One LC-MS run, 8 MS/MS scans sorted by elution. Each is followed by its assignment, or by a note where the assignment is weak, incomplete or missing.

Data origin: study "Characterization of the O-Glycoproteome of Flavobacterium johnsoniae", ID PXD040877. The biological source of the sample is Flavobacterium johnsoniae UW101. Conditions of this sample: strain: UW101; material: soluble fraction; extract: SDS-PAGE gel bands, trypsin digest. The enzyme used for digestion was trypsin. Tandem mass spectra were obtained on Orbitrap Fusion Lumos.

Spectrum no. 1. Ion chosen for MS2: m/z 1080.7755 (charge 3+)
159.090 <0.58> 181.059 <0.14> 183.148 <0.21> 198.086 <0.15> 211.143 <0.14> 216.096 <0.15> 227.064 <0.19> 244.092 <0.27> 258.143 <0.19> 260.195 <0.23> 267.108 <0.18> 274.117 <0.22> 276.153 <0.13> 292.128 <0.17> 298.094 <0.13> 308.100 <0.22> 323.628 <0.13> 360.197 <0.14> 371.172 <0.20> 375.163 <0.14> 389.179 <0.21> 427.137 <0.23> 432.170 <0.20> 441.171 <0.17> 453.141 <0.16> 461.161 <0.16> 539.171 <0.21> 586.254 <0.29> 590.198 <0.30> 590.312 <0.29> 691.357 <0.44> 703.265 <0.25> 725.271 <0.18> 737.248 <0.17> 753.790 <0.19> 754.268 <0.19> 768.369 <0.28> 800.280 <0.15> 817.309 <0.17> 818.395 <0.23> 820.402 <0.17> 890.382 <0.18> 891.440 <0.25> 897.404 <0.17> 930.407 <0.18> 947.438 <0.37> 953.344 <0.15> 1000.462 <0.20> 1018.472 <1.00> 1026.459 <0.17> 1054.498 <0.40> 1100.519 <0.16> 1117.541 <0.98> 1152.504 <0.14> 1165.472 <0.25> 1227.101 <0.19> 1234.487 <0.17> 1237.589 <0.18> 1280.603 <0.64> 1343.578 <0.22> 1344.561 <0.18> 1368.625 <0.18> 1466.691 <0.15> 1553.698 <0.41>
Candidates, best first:
1. QDTNN[+0.9840]FDVYC[+57.0215]HEYPIC[+57.0215]EYAETSNELK, probability 0.45
2. QDTNNFDVYC[+57.0215]HEYPIC[+57.0215]EYAETSNELK picked at isotope +1, probability 0.25
3. QDTN[+0.9840]NFDVYC[+57.0215]HEYPIC[+57.0215]EYAETSNELK, probability 0.15
A deamidated peptide is hard to tell from a heavier isotope of the unmodified one.
Protein's organism: Flavobacterium johnsoniae
Labelled peaks (top candidate):
159.090 <0.58>[?] 181.059 <0.14>[?] 183.148 <0.21>[?] 198.086 <0.15>[?] 211.143 <0.14>[?] 216.096 <0.15>[a2+] 227.064 <0.19>[b2-NH3+] 244.092 <0.27>[b2+] 258.143 <0.19>[?] 260.195 <0.23>[y2+] 267.108 <0.18>[?] 274.117 <0.22>[?] 276.153 <0.13>[?] 292.128 <0.17>[?] 298.094 <0.13>[?] 308.100 <0.22>[?] 323.628 <0.13>[?] 360.197 <0.14>[?] 371.172 <0.20>[PIC[+57.0215] internal] 375.163 <0.14>[?] 389.179 <0.21>[?] 427.137 <0.23>[C[+57.0215]HE internal] 432.170 <0.20>[ETSN internal] 441.171 <0.17>[b4-H2O+] 453.141 <0.16>[C[+57.0215]EY internal] 461.161 <0.16>[YC[+57.0215]H internal] 539.171 <0.21>[?] 586.254 <0.29>[?] 590.198 <0.30>[YC[+57.0215]HE internal] 590.312 <0.29>[y5+] 691.357 <0.44>[y6+] 703.265 <0.25>[b6-H2O+] 725.271 <0.18>[?] 737.248 <0.17>[?] 753.790 <0.19>[b12-H2O++] 754.268 <0.19>[b12-NH3++] 768.369 <0.28>[?] 800.280 <0.15>[?] 817.309 <0.17>[?] 818.395 <0.23>[?] 820.402 <0.17>[y7+] 890.382 <0.18>[?] 891.440 <0.25>[y8+] 897.404 <0.17>[?] 930.407 <0.18>[?] 947.438 <0.37>[?] 953.344 <0.15>[?] 1000.462 <0.20>[?] 1018.472 <1.00>[?] 1026.459 <0.17>[?] 1054.498 <0.40>[y9+] 1100.519 <0.16>[?] 1117.541 <0.98>[?] 1152.504 <0.14>[?] 1165.472 <0.25>[?] 1227.101 <0.19>[?] 1234.487 <0.17>[?] 1237.589 <0.18>[?] 1280.603 <0.64>[?] 1343.578 <0.22>[y11+] 1344.561 <0.18>[?] 1368.625 <0.18>[?] 1466.691 <0.15>[?] 1553.698 <0.41>[y13+]

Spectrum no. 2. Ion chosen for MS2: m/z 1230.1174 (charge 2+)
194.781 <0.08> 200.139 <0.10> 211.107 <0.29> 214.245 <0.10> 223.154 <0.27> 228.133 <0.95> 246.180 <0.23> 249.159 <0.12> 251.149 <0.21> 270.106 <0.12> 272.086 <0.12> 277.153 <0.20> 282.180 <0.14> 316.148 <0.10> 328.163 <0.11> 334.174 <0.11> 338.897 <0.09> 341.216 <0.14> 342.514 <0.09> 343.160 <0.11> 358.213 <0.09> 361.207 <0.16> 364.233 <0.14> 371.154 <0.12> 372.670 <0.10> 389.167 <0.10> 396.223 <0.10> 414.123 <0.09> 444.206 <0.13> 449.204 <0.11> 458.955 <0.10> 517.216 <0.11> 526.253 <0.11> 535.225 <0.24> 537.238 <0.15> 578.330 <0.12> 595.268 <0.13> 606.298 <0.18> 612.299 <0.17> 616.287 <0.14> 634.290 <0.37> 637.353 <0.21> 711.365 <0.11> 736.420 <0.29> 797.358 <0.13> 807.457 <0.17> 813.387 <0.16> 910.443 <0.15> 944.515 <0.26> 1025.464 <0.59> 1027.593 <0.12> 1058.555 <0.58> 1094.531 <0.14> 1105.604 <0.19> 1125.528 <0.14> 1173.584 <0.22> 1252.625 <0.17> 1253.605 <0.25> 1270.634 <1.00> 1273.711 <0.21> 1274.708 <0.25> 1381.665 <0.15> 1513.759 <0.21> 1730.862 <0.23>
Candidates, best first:
1. VQLSDSVFAIEPN[+0.9840]NHAVYLDVK, probability 0.75
2. VQLSDSVFAIEPNN[+0.9840]HAVYLDVK, probability 0.25
The site of the modification is ambiguous.
Protein's organism: Flavobacterium johnsoniae
Labelled peaks (top candidate):
194.781 <0.08>[?] 200.139 <0.10>[a2+] 211.107 <0.29>[b2-NH3+] 214.245 <0.10>[?] 223.154 <0.27>[?] 228.133 <0.95>[b2+] 246.180 <0.23>[y2+] 249.159 <0.12>[YL-CO internal] 251.149 <0.21>[?] 270.106 <0.12>[?] 272.086 <0.12>[?] 277.153 <0.20>[YL internal] 282.180 <0.14>[?] 316.148 <0.10>[LSD internal] 328.163 <0.11>[?] 334.174 <0.11>[SVF internal] 338.897 <0.09>[?] 341.216 <0.14>[b3+] 342.514 <0.09>[?] 343.160 <0.11>[?] 358.213 <0.09>[?] 361.207 <0.16>[y3+] 364.233 <0.14>[?] 371.154 <0.12>[?] 372.670 <0.10>[?] 389.167 <0.10>[SDSV internal] 396.223 <0.10>[?] 414.123 <0.09>[?] 444.206 <0.13>[QLSD internal] 449.204 <0.11>[DSVF internal] 458.955 <0.10>[?] 517.216 <0.11>[?] 526.253 <0.11>[b5-NH3+] 535.225 <0.24>[PN[+0.9840]NHA internal] 537.238 <0.15>[?] 578.330 <0.12>[?] 595.268 <0.13>[?] 606.298 <0.18>[?] 612.299 <0.17>[b6-H2O+] 616.287 <0.14>[?] 634.290 <0.37>[PN[+0.9840]NHAV internal] 637.353 <0.21>[y5+] 711.365 <0.11>[b7-H2O+] 736.420 <0.29>[y6+] 797.358 <0.13>[?] 807.457 <0.17>[y7+] 813.387 <0.16>[?] 910.443 <0.15>[?] 944.515 <0.26>[y8+] 1025.464 <0.59>[?] 1027.593 <0.12>[?] 1058.555 <0.58>[y9+] 1094.531 <0.14>[?] 1105.604 <0.19>[?] 1125.528 <0.14>[?] 1173.584 <0.22>[y10+] 1252.625 <0.17>[y11-H2O+] 1253.605 <0.25>[y11-NH3+] 1270.634 <1.00>[y11+] 1273.711 <0.21>[?] 1274.708 <0.25>[?] 1381.665 <0.15>[y12-H2O+] 1513.759 <0.21>[?] 1730.862 <0.23>[y15+]

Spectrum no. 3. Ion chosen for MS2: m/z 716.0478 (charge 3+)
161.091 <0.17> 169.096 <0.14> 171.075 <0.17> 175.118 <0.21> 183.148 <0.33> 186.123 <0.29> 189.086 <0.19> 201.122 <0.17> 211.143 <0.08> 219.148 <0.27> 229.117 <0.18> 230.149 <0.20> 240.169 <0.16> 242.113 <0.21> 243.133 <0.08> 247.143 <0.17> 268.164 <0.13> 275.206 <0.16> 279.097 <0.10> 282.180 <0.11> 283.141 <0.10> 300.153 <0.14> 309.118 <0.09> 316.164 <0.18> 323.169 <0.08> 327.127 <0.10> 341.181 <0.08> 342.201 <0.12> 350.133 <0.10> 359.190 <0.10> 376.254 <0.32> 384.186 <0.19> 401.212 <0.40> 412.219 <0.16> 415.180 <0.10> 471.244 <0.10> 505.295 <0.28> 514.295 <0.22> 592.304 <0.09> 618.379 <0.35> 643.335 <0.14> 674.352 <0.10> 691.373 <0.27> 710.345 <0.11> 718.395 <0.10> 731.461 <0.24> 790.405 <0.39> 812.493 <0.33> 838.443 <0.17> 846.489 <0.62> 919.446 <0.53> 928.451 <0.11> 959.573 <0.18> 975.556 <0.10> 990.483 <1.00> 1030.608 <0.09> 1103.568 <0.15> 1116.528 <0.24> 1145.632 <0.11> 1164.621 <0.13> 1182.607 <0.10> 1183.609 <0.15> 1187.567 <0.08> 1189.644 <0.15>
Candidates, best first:
1. STAFK[+57.0215]VFYDAIDIIETKK, probability 0.75
Labelled peaks:
161.091 <0.17>[a2+] 169.096 <0.14>[?] 171.075 <0.17>[b2-H2O+] 175.118 <0.21>[?] 183.148 <0.33>[?] 186.123 <0.29>[?] 189.086 <0.19>[b2+] 201.122 <0.17>[?] 211.143 <0.08>[?] 219.148 <0.27>[?] 229.117 <0.18>[?] 230.149 <0.20>[?] 240.169 <0.16>[?] 242.113 <0.21>[b3-H2O+] 243.133 <0.08>[?] 247.143 <0.17>[?] 268.164 <0.13>[?] 275.206 <0.16>[y2+] 279.097 <0.10>[?] 282.180 <0.11>[?] 283.141 <0.10>[?] 300.153 <0.14>[DAI internal] 309.118 <0.09>[?] 316.164 <0.18>[?] 323.169 <0.08>[?] 327.127 <0.10>[?] 341.181 <0.08>[ETK-H2O internal] 342.201 <0.12>[IDI internal] 350.133 <0.10>[YDA internal] 359.190 <0.10>[ETK internal] 376.254 <0.32>[y3+] 384.186 <0.19>[?] 401.212 <0.40>[?] 412.219 <0.16>[?] 415.180 <0.10>[DAID internal] 471.244 <0.10>[DIIE internal] 505.295 <0.28>[y4+] 514.295 <0.22>[?] 592.304 <0.09>[b5+] 618.379 <0.35>[y5+] 643.335 <0.14>[?] 674.352 <0.10>[b6-NH3+] 691.373 <0.27>[b6+] 710.345 <0.11>[?] 718.395 <0.10>[?] 731.461 <0.24>[y6+] 790.405 <0.39>[?] 812.493 <0.33>[?] 838.443 <0.17>[b7+] 846.489 <0.62>[y7+] 919.446 <0.53>[?] 928.451 <0.11>[?] 959.573 <0.18>[y8+] 975.556 <0.10>[?] 990.483 <1.00>[?] 1030.608 <0.09>[y9+] 1103.568 <0.15>[?] 1116.528 <0.24>[b9+] 1145.632 <0.11>[y10+] 1164.621 <0.13>[?] 1182.607 <0.10>[?] 1183.609 <0.15>[?] 1187.567 <0.08>[b10+] 1189.644 <0.15>[?]

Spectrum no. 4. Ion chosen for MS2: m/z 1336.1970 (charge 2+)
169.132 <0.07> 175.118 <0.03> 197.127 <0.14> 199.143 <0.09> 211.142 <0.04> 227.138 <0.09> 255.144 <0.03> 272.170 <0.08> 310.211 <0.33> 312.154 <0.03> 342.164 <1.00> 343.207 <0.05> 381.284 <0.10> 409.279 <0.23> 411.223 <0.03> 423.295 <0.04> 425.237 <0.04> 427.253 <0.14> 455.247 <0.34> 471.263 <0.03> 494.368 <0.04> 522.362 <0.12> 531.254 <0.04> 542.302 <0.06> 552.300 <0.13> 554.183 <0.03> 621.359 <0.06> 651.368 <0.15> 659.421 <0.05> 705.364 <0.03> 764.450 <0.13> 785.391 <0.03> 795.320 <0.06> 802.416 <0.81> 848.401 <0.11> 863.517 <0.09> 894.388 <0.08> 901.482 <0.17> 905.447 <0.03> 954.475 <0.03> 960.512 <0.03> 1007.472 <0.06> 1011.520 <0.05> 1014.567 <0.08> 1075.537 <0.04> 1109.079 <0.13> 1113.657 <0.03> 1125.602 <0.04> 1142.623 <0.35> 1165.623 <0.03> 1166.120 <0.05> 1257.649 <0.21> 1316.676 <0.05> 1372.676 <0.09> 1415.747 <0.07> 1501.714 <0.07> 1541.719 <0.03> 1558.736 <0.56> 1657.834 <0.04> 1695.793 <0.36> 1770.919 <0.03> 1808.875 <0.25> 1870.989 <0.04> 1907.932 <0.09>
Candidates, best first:
1. [+26.0157]-SLDIPVLVLHGEDDQIVPYAQAPR, probability 0.90
PTMs: an acetaldehyde adduct on the N-terminus
Backbone bonds with an ion: 22 of 23
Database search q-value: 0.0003
Protein's organism: Flavobacterium johnsoniae
Stretches of unproven order: S1-L2
Labelled peaks:
169.132 <0.07>[PV-CO internal] 175.118 <0.03>[y1+] 197.127 <0.14>[PV internal] 199.143 <0.09>[a2+] 211.142 <0.04>[IP internal] 227.138 <0.09>[b2+] 255.144 <0.03>[y2-NH3+] 272.170 <0.08>[y2+] 310.211 <0.33>[IPV internal] 312.154 <0.03>[?] 342.164 <1.00>[b3+] 343.207 <0.05>[y3+] 381.284 <0.10>[?] 409.279 <0.23>[PVLV internal] 411.223 <0.03>[?] 423.295 <0.04>[IPVL internal] 425.237 <0.04>[DIPV internal] 427.253 <0.14>[a4+] 455.247 <0.34>[b4+] 471.263 <0.03>[y4+] 494.368 <0.04>[?] 522.362 <0.12>[PVLVL internal] 531.254 <0.04>[PYAQA internal] 542.302 <0.06>[y5+] 552.300 <0.13>[b5+] 554.183 <0.03>[?] 621.359 <0.06>[?] 651.368 <0.15>[b6+] 659.421 <0.05>[PVLVLH internal] 705.364 <0.03>[y6+] 764.450 <0.13>[b7+] 785.391 <0.03>[y7-NH3+] 795.320 <0.06>[?] 802.416 <0.81>[y7+] 848.401 <0.11>[y15++] 863.517 <0.09>[b8+] 894.388 <0.08>[?] 901.482 <0.17>[y8+] 905.447 <0.03>[?] 954.475 <0.03>[y17++] 960.512 <0.03>[?] 1007.472 <0.06>[?] 1011.520 <0.05>[?] 1014.567 <0.08>[y9+] 1075.537 <0.04>[?] 1109.079 <0.13>[y20++] 1113.657 <0.03>[b10+] 1125.602 <0.04>[y10-NH3+] 1142.623 <0.35>[y10+] 1165.623 <0.03>[y21++] 1166.120 <0.05>[y21++ isotope] 1257.649 <0.21>[y11+] 1316.676 <0.05>[?] 1372.676 <0.09>[y12+] 1415.747 <0.07>[?] 1501.714 <0.07>[y13+] 1541.719 <0.03>[y14-NH3+] 1558.736 <0.56>[y14+] 1657.834 <0.04>[b15+] 1695.793 <0.36>[y15+] 1770.919 <0.03>[b16+] 1808.875 <0.25>[y16+] 1870.989 <0.04>[?] 1907.932 <0.09>[y17+]

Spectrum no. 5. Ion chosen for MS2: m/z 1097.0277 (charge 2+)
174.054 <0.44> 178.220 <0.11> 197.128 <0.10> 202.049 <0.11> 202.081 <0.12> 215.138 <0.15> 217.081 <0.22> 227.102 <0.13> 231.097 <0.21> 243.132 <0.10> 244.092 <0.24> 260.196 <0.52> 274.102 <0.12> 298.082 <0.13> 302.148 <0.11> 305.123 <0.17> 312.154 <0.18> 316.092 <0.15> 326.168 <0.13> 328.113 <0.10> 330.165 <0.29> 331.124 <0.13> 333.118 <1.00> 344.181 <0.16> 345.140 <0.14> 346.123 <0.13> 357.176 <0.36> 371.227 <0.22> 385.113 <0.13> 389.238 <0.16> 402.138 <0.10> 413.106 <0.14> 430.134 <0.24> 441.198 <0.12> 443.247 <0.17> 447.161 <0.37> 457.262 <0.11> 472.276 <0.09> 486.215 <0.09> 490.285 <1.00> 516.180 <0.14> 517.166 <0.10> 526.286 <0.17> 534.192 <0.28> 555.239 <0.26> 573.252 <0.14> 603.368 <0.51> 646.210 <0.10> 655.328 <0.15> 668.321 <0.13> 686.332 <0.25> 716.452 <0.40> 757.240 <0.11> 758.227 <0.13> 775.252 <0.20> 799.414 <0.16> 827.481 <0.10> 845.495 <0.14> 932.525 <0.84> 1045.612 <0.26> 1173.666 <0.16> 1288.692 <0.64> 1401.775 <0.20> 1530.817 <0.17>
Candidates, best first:
1. NW[+31.9898]NSEEIDQISELITELK, probability 0.90
PTMs: dioxidation on W2
Elemental formula: C94H149N23O37
Backbone bonds with an ion: 15 of 17
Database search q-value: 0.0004
Protein's organism: Flavobacterium johnsoniae
Stretches of unproven order: N1-W2, L17-K18
Labelled peaks:
174.054 <0.44>[?] 178.220 <0.11>[?] 197.128 <0.10>[IT-H2O internal] 202.049 <0.11>[?] 202.081 <0.12>[NS internal] 215.138 <0.15>[IT internal] 217.081 <0.22>[SE internal] 227.102 <0.13>[?] 231.097 <0.21>[TE internal] 243.132 <0.10>[EI internal] 244.092 <0.24>[DQ internal] 260.196 <0.52>[y2+] 274.102 <0.12>[?] 298.082 <0.13>[?] 302.148 <0.11>[?] 305.123 <0.17>[a2+] 312.154 <0.18>[ISE-H2O internal] 316.092 <0.15>[b2-NH3+] 326.168 <0.13>[ITE-H2O internal] 328.113 <0.10>[SEE-H2O internal] 330.165 <0.29>[ISE internal] 331.124 <0.13>[NSE internal] 333.118 <1.00>[b2+] 344.181 <0.16>[ITE internal] 345.140 <0.14>[?] 346.123 <0.13>[SEE internal] 357.176 <0.36>[IDQ internal] 371.227 <0.22>[y3-H2O+] 385.113 <0.13>[?] 389.238 <0.16>[y3+] 402.138 <0.10>[?] 413.106 <0.14>[?] 430.134 <0.24>[b3-NH3+] 441.198 <0.12>[?] 443.247 <0.17>[ISEL internal] 447.161 <0.37>[b3+] 457.262 <0.11>[ELIT internal] 472.276 <0.09>[y4-H2O+] 486.215 <0.09>[EIDQ internal] 490.285 <1.00>[y4+] 516.180 <0.14>[b4-H2O+] 517.166 <0.10>[b4-NH3+] 526.286 <0.17>[?] 534.192 <0.28>[b4+] 555.239 <0.26>[?] 573.252 <0.14>[?] 603.368 <0.51>[y5+] 646.210 <0.10>[b5-NH3+] 655.328 <0.15>[?] 668.321 <0.13>[?] 686.332 <0.25>[?] 716.452 <0.40>[y6+] 757.240 <0.11>[?] 758.227 <0.13>[?] 775.252 <0.20>[b6-NH3+] 799.414 <0.16>[?] 827.481 <0.10>[y7-H2O+] 845.495 <0.14>[y7+] 932.525 <0.84>[y8+] 1045.612 <0.26>[y9+] 1173.666 <0.16>[y10+] 1288.692 <0.64>[y11+] 1401.775 <0.20>[y12+] 1530.817 <0.17>[y13+]

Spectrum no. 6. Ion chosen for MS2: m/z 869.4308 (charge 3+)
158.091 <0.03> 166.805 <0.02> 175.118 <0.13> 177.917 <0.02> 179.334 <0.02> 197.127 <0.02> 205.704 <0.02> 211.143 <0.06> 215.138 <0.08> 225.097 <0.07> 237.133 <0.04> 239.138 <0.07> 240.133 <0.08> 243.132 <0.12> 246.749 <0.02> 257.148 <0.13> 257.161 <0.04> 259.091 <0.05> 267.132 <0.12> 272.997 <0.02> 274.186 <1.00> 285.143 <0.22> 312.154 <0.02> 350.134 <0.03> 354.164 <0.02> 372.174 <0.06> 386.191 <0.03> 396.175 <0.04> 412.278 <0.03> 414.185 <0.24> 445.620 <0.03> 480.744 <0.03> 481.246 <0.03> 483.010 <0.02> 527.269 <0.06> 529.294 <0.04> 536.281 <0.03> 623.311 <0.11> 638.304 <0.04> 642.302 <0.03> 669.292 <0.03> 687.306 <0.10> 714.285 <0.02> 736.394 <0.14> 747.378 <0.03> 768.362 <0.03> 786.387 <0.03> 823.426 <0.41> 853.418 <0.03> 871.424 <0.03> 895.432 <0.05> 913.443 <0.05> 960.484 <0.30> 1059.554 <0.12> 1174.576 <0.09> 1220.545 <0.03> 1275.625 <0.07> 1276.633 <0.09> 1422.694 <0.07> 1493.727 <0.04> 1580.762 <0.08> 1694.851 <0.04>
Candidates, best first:
1. [+42.0106]-LEELEKELSAFTDVHSLSFDVR, probability 0.90
PTMs: acetylation on the N-terminus
Elemental formula: C116H180N28O40
Backbone bonds with an ion: 17 of 21
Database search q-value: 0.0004
Protein's organism: Flavobacterium johnsoniae
Stretches of unproven order: L1-E2, E5-E7, F19-D20
Labelled peaks:
158.091 <0.03>[y1-NH3+] 166.805 <0.02>[?] 175.118 <0.13>[y1+] 177.917 <0.02>[?] 179.334 <0.02>[?] 197.127 <0.02>[?] 205.704 <0.02>[?] 211.143 <0.06>[?] 215.138 <0.08>[EL-CO internal] 225.097 <0.07>[HS internal] 237.133 <0.04>[VH internal] 239.138 <0.07>[?] 240.133 <0.08>[?] 243.132 <0.12>[EL internal] 246.749 <0.02>[?] 257.148 <0.13>[a2+] 257.161 <0.04>[y2-NH3+] 259.091 <0.05>[EE internal] 267.132 <0.12>[b2-H2O+] 272.997 <0.02>[?] 274.186 <1.00>[y2+] 285.143 <0.22>[b2+] 312.154 <0.02>[?] 350.134 <0.03>[SFD internal] 354.164 <0.02>[EEL-H2O internal] 372.174 <0.06>[EEL internal] 386.191 <0.03>[a3+] 396.175 <0.04>[b3-H2O+] 412.278 <0.03>[?] 414.185 <0.24>[b3+] 445.620 <0.03>[?] 480.744 <0.03>[y8++] 481.246 <0.03>[y8++ isotope] 483.010 <0.02>[?] 527.269 <0.06>[b4+] 529.294 <0.04>[?] 536.281 <0.03>[y4+] 623.311 <0.11>[y5+] 638.304 <0.04>[b5-H2O+] 642.302 <0.03>[?] 669.292 <0.03>[?] 687.306 <0.10>[?] 714.285 <0.02>[?] 736.394 <0.14>[y6+] 747.378 <0.03>[?] 768.362 <0.03>[?] 786.387 <0.03>[?] 823.426 <0.41>[y7+] 853.418 <0.03>[?] 871.424 <0.03>[?] 895.432 <0.05>[b7-H2O+] 913.443 <0.05>[b7+] 960.484 <0.30>[y8+] 1059.554 <0.12>[y9+] 1174.576 <0.09>[y10+] 1220.545 <0.03>[?] 1275.625 <0.07>[y11+] 1276.633 <0.09>[y11+ isotope] 1422.694 <0.07>[y12+] 1493.727 <0.04>[y13+] 1580.762 <0.08>[y14+] 1694.851 <0.04>[?]

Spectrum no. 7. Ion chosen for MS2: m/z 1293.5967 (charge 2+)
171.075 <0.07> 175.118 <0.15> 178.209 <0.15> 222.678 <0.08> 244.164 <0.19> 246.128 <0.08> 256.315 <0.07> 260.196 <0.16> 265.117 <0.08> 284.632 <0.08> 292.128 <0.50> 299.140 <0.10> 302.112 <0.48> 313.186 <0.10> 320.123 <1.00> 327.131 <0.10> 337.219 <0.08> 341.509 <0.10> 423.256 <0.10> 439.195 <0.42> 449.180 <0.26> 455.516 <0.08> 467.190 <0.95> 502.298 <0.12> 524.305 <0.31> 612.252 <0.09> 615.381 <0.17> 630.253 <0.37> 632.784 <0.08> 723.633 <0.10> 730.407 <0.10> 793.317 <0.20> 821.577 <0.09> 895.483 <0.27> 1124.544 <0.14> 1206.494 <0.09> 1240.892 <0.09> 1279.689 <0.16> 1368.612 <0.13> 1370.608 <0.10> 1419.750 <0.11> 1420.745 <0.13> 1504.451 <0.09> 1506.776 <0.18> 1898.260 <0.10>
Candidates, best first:
1. [+42.0106]-NYFYYLAQIEDNDGSNITYLK, probability 0.90
PTMs: acetylation on the N-terminus
Elemental formula: C119H168N26O39
Backbone bonds with an ion: 10 of 20
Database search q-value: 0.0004
Protein's organism: Flavobacterium johnsoniae
Stretches of unproven order: N1-Y2, L6-I9, E10-D11, N12-D13, G14-I17, L20-K21
Labelled peaks:
171.075 <0.07>[?] 175.118 <0.15>[?] 178.209 <0.15>[?] 222.678 <0.08>[?] 244.164 <0.19>[?] 246.128 <0.08>[?] 256.315 <0.07>[?] 260.196 <0.16>[y2+] 265.117 <0.08>[TY internal] 284.632 <0.08>[?] 292.128 <0.50>[a2+] 299.140 <0.10>[YY-CO internal] 302.112 <0.48>[b2-H2O+] 313.186 <0.10>[LAQ internal] 320.123 <1.00>[b2+] 327.131 <0.10>[YY internal] 337.219 <0.08>[?] 341.509 <0.10>[?] 423.256 <0.10>[y3+] 439.195 <0.42>[a3+] 449.180 <0.26>[b3-H2O+] 455.516 <0.08>[?] 467.190 <0.95>[b3+] 502.298 <0.12>[?] 524.305 <0.31>[y4+] 612.252 <0.09>[?] 615.381 <0.17>[?] 630.253 <0.37>[b4+] 632.784 <0.08>[?] 723.633 <0.10>[?] 730.407 <0.10>[?] 793.317 <0.20>[b5+] 821.577 <0.09>[?] 895.483 <0.27>[y8+] 1124.544 <0.14>[y10+] 1206.494 <0.09>[?] 1240.892 <0.09>[?] 1279.689 <0.16>[?] 1368.612 <0.13>[y12+] 1370.608 <0.10>[?] 1419.750 <0.11>[?] 1420.745 <0.13>[?] 1504.451 <0.09>[?] 1506.776 <0.18>[?] 1898.260 <0.10>[?]

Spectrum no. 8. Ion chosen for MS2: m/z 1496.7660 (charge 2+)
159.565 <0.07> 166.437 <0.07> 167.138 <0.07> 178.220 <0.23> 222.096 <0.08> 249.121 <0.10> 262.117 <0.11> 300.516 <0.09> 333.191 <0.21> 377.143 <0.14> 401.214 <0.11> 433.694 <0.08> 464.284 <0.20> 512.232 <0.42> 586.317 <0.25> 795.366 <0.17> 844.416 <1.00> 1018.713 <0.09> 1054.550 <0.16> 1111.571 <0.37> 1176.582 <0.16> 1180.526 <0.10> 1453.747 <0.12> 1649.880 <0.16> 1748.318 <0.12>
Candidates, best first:
1. AVTFFNDVLSFTPVTQLGPIPLDADWK picked at isotope +1, probability 0.90
PTMs: none
Elemental formula: C142H211N31O40
Backbone bonds with an ion: 6 of 26
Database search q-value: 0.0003
Protein's organism: Flavobacterium johnsoniae
Stretches of unproven order: A1-D7, V8-T12, P13-L17, P19-I20, P21-D25, W26-K27
Labelled peaks:
159.565 <0.07>[?] 166.437 <0.07>[?] 167.138 <0.07>[?] 178.220 <0.23>[?] 222.096 <0.08>[?] 249.121 <0.10>[TF internal] 262.117 <0.11>[FN internal] 300.516 <0.09>[?] 333.191 <0.21>[y2+] 377.143 <0.14>[FND internal] 401.214 <0.11>[b4-H2O+] 433.694 <0.08>[?] 464.284 <0.20>[?] 512.232 <0.42>[PLDAD internal] 586.317 <0.25>[?] 795.366 <0.17>[b7+] 844.416 <1.00>[y7+] 1018.713 <0.09>[?] 1054.550 <0.16>[y9+] 1111.571 <0.37>[y10+] 1176.582 <0.16>[?] 1180.526 <0.10>[?] 1453.747 <0.12>[?] 1649.880 <0.16>[y15+] 1748.318 <0.12>[?]